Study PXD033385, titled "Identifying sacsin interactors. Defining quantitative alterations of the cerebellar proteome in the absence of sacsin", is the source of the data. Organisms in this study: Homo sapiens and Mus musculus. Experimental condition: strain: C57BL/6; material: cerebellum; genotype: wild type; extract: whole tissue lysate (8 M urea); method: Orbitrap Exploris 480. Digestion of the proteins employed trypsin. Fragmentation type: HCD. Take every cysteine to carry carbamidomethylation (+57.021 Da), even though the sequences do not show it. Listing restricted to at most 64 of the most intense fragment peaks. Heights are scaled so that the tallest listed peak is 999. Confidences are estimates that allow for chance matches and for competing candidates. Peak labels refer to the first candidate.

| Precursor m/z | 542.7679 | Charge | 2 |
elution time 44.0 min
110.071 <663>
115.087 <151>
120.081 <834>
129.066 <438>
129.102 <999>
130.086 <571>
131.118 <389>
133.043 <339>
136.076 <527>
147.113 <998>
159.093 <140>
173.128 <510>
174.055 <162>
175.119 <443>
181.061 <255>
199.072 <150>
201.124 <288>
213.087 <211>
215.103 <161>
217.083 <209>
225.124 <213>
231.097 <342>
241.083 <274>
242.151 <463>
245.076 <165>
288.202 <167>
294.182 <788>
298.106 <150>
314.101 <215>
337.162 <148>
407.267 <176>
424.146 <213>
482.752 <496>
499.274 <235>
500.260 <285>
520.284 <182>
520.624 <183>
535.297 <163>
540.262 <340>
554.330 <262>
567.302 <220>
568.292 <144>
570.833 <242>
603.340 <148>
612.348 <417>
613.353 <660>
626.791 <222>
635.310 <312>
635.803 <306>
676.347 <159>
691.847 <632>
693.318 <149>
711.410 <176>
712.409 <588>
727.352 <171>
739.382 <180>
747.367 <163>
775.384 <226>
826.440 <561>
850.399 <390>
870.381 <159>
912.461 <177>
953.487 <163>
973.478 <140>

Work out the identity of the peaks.
147.113 [y1 +K], 294.182 [y2 +F], 407.267 [y3 +I], 554.330 [y4 +F], 712.409 [y6 +SA], 826.440 [y7 +N], 129.102 [y1-H2O], 130.086 [y1-NH3], 241.083 [b2-H2O], 231.097 [a2], 120.081 [imm F]

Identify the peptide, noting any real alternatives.
  EENSAFIFK 0.99

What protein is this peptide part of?
Potassium channel subfamily T member 1 (KCNT1, Q5JUK3, Homo sapiens), residues 611 to 619 (shared; other genes: 1).

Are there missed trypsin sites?
Zero.

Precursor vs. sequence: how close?
-2.2 ppm, based on a calculated m/z of 542.7691.